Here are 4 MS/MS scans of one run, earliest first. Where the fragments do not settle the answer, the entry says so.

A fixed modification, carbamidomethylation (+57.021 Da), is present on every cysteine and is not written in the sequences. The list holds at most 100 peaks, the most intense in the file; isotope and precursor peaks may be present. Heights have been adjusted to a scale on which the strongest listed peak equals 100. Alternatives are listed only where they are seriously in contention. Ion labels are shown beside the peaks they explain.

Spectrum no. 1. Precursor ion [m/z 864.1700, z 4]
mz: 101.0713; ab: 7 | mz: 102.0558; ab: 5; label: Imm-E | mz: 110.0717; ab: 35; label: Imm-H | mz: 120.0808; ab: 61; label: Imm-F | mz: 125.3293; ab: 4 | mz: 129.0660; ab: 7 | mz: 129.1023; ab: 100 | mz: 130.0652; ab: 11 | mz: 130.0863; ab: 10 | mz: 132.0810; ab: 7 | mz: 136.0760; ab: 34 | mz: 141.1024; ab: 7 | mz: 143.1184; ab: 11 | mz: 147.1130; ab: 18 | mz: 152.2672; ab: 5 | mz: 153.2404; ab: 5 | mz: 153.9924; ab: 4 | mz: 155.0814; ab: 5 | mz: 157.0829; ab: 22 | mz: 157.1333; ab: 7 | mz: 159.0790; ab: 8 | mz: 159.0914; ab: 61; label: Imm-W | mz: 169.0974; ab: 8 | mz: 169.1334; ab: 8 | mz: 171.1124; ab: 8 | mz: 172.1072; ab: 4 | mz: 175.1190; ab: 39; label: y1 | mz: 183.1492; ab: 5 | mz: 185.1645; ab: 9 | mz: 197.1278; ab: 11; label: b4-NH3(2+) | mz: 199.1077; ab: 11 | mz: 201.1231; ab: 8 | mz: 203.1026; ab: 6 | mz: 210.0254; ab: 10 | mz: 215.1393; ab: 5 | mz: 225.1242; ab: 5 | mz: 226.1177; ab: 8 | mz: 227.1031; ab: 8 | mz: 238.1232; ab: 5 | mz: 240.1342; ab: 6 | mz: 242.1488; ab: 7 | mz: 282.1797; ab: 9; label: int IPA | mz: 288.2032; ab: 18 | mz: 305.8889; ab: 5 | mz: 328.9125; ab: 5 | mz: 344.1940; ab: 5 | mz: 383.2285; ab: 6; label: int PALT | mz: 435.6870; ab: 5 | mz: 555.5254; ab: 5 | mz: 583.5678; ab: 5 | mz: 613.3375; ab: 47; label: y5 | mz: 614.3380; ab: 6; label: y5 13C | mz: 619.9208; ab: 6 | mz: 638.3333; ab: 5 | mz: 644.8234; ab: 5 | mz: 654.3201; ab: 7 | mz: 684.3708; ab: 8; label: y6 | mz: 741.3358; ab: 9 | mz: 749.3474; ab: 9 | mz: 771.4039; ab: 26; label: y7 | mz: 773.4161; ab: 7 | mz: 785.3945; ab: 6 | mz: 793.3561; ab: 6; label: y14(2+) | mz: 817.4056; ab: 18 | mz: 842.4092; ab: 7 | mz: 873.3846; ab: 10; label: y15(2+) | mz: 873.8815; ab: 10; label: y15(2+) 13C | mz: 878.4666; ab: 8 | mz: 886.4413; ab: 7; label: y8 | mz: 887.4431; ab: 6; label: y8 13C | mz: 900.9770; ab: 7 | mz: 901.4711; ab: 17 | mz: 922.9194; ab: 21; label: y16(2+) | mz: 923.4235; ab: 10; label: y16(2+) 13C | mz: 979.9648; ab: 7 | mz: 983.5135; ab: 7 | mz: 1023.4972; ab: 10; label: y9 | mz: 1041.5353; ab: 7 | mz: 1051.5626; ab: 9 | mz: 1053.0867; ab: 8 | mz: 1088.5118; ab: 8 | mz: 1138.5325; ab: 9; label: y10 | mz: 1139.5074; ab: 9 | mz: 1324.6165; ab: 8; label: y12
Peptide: KIPALTENDPETWIVCNFSVDHDSAPLNNR at M+1 [80%] or KIPALTEN[Deamidated]DPETWIVCNFSVDHDSAPLNNR [10%]
The extra dalton could be deamidation or an isotope peak.
Taxon: Homo sapiens

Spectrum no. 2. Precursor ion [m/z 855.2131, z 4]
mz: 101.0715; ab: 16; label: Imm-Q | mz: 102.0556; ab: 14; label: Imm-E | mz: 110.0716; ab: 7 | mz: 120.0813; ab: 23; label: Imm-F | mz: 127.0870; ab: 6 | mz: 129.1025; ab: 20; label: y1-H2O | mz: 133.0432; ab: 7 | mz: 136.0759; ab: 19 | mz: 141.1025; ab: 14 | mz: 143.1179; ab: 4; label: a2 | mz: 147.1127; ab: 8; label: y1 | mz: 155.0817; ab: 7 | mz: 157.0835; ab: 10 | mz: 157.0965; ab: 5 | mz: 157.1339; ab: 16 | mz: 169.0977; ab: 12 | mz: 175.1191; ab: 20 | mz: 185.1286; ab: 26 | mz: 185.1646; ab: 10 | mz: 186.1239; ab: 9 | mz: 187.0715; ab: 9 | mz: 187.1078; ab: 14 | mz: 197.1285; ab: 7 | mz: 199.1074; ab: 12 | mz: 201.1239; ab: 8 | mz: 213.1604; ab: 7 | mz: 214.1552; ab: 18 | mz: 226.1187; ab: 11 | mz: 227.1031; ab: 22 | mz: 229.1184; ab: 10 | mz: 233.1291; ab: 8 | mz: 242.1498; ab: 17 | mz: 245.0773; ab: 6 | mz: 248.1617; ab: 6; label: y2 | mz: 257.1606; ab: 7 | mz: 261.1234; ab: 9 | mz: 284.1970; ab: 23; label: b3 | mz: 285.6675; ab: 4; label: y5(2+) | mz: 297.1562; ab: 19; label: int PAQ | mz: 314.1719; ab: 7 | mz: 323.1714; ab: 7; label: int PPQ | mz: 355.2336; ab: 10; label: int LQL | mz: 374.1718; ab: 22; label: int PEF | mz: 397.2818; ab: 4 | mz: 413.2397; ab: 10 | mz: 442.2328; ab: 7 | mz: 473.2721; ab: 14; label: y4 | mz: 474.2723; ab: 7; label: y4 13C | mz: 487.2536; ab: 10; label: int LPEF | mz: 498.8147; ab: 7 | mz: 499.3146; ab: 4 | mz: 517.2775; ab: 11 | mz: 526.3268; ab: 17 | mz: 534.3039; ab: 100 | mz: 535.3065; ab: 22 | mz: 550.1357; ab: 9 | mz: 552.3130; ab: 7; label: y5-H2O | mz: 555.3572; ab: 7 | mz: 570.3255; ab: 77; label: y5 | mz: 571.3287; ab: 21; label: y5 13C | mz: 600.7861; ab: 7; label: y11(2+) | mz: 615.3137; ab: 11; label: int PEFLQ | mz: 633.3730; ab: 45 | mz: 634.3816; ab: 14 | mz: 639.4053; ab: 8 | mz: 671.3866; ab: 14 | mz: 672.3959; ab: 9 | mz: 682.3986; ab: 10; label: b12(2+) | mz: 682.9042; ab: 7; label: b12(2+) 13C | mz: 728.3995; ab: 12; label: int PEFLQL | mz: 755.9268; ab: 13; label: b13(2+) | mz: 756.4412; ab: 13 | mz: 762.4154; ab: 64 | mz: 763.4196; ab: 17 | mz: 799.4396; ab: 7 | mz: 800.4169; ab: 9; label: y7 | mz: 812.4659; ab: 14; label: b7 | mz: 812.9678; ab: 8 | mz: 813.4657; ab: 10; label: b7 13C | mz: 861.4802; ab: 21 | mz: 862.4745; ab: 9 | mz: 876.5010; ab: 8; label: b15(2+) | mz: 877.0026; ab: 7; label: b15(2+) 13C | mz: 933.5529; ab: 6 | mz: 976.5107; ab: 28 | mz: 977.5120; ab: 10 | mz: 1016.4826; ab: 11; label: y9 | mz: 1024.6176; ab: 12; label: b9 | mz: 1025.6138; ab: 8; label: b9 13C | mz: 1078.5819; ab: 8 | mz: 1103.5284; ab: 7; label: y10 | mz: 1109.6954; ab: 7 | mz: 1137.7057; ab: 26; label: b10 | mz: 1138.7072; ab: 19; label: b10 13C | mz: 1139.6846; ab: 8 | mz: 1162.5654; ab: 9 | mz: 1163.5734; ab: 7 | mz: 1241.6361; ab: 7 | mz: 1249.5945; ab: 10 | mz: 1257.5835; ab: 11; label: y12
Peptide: GLLRKEDLVLPEFLQLPAQGPSSEETPPQTK [99%]
Formula: C153H249N39O49 | Precursor mass error: +1.2 ppm | Cleavages seen: 16 of 30 | Taxon: Homo sapiens

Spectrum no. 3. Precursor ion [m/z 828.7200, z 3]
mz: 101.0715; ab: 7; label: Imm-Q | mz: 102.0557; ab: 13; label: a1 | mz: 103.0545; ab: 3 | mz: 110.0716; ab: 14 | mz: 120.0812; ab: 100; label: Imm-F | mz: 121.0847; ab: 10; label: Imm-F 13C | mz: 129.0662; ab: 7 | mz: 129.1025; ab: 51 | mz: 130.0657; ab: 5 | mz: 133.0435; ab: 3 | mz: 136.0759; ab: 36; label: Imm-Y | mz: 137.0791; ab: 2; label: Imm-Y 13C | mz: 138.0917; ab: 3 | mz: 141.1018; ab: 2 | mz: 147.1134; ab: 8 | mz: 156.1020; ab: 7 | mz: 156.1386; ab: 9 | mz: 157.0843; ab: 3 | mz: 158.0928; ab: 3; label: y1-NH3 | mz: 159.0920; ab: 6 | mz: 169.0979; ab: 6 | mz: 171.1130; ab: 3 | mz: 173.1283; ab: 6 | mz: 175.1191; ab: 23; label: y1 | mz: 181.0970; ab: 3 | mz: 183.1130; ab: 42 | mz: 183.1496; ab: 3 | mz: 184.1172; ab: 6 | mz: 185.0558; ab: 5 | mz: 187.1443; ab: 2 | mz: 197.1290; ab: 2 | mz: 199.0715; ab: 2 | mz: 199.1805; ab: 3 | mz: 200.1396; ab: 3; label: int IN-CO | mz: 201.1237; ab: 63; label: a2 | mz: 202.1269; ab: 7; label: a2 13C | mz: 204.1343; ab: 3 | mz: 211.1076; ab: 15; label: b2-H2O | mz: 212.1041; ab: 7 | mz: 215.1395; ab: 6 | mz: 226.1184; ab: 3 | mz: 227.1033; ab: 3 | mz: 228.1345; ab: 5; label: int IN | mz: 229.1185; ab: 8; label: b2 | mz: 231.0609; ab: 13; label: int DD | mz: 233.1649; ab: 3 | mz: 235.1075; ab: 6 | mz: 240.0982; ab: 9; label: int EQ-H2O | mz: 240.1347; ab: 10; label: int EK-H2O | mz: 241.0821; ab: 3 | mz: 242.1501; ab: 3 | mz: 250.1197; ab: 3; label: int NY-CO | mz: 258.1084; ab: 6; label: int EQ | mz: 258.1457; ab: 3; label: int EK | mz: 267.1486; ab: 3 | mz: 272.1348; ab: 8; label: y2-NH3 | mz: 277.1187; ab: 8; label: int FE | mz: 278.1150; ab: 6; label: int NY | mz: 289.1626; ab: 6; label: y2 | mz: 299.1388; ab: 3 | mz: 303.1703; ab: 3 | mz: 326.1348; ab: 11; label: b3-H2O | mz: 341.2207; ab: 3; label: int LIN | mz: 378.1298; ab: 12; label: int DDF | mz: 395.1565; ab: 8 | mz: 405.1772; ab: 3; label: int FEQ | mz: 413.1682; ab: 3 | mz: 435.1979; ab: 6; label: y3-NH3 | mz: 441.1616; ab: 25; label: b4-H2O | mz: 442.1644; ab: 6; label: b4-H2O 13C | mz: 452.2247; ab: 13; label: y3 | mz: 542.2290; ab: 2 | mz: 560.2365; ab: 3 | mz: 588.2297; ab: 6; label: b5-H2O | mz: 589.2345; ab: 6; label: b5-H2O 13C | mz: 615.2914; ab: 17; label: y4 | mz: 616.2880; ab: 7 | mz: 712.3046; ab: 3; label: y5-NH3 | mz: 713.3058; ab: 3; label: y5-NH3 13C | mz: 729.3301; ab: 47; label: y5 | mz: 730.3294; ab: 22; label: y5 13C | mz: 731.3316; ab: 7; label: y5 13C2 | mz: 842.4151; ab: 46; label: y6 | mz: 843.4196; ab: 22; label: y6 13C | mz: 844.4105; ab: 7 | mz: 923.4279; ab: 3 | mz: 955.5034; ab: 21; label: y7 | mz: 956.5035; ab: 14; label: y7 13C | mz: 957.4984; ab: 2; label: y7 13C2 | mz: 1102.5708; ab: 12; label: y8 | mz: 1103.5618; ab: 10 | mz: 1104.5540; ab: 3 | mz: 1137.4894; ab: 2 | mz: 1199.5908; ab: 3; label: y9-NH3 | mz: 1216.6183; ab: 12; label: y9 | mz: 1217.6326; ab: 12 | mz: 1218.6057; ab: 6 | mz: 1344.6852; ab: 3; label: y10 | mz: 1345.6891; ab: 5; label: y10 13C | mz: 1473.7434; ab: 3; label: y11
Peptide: EVDDFFEQEKNFLINYYNR at M+1 [85%]
Formula: C114H159N27O36 | Cleavages seen: 12 of 18 | Taxon: Homo sapiens

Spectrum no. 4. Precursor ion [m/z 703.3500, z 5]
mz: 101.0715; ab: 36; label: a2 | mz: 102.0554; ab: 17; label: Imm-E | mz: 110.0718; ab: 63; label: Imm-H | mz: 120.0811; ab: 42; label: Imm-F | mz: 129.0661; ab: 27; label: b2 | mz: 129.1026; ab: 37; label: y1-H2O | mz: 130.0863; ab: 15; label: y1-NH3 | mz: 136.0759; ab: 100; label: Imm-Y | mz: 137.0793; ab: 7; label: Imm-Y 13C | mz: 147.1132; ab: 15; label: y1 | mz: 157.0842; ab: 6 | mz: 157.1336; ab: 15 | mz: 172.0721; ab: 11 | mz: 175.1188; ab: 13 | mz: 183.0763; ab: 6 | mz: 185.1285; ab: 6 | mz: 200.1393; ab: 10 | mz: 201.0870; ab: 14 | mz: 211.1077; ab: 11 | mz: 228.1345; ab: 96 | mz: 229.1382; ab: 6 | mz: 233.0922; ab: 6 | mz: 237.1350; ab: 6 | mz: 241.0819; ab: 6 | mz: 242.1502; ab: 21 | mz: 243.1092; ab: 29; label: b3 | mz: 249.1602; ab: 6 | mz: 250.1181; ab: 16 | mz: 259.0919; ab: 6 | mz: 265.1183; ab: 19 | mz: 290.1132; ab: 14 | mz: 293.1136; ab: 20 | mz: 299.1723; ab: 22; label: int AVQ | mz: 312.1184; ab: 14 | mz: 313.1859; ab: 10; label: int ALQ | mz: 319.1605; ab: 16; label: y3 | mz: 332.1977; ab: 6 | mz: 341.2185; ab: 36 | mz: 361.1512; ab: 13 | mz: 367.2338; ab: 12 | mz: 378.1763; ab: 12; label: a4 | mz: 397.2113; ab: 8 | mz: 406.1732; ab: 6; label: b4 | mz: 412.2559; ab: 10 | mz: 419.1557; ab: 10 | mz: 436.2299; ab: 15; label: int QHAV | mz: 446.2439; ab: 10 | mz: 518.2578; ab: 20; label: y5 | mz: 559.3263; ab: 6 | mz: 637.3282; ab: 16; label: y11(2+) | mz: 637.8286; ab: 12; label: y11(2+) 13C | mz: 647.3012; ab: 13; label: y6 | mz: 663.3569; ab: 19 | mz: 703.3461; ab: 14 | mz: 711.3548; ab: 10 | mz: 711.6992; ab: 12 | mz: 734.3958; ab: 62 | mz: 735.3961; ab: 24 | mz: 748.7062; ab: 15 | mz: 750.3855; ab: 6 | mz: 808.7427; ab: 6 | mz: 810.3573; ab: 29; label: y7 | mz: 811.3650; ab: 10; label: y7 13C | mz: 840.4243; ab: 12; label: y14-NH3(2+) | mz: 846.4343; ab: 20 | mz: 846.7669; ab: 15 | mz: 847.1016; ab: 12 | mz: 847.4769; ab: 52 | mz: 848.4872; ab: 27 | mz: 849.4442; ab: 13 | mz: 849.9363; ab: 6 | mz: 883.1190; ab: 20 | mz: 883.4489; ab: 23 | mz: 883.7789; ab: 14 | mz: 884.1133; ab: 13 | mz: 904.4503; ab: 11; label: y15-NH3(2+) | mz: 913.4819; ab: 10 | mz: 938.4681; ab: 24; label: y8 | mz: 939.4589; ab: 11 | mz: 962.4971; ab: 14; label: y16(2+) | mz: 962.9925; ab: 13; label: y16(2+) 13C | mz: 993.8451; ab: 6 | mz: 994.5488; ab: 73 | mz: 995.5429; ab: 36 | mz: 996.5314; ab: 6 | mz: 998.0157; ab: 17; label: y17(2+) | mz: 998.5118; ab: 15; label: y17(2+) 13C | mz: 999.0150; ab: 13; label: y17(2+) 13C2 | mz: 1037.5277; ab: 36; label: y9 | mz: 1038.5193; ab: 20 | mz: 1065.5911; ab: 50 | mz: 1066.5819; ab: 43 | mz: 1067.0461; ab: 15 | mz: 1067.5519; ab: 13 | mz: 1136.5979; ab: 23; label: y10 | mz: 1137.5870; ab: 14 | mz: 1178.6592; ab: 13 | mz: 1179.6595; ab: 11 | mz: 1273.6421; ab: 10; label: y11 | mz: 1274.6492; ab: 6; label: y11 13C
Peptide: AGNYEEALQLYQHAVQYFLHVVKYEAQGDK at M+1 [35%] or AGNYEEALQLYQ[Deamidated]HAVQYFLHVVKYEAQGDK [30%] or AGNYEEALQ[Deamidated]LYQHAVQYFLHVVKYEAQGDK [15%]
Taxon: Homo sapiens

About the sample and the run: The sample analysed here came from Homo sapiens. Digestion: trypsin. Fragment ions were generated by HCD.